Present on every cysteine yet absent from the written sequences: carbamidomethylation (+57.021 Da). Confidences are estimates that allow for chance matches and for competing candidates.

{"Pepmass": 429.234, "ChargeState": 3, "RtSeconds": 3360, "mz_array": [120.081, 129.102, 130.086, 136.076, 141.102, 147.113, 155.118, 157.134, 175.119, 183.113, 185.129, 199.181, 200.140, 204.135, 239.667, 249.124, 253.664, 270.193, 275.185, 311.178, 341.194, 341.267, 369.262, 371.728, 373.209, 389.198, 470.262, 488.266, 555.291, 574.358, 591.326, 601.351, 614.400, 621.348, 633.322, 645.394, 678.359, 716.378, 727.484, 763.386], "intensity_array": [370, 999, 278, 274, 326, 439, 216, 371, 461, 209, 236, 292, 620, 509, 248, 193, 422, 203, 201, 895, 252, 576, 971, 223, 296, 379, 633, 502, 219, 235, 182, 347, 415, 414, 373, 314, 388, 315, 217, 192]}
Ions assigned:
175.119: y1 +R
270.193: b2 +RL
369.262: b3 +V
253.664: b4++ +H
621.348: b5 +D
311.178: b5++
389.198: y3-CH4SO
488.266: y4-CH4SO
601.351: y5-CH4SO
716.378: y6-CH4SO
341.267: a3
Peptide matches:
1. RLVHDLVM(+15.99)MR, 65%
2. RLVHDLVMM(+15.99)R, 35%
Localization is not certain.
From protein: L-lysine 2,3-aminomutase (kamA, Q8RHX4); Protein's organism: Fusobacterium nucleatum; Measured neutral mass: 1284.680 Da

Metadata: The sample originates from Fusobacterium nucleatum subsp. nucleatum ATCC 23726. Experimental condition: strain: ATCC 23726; material: cells; genome: NZ_CP028109.1. For digestion, trypsin was used. Instrument: Orbitrap Fusion; fragmentation: HCD.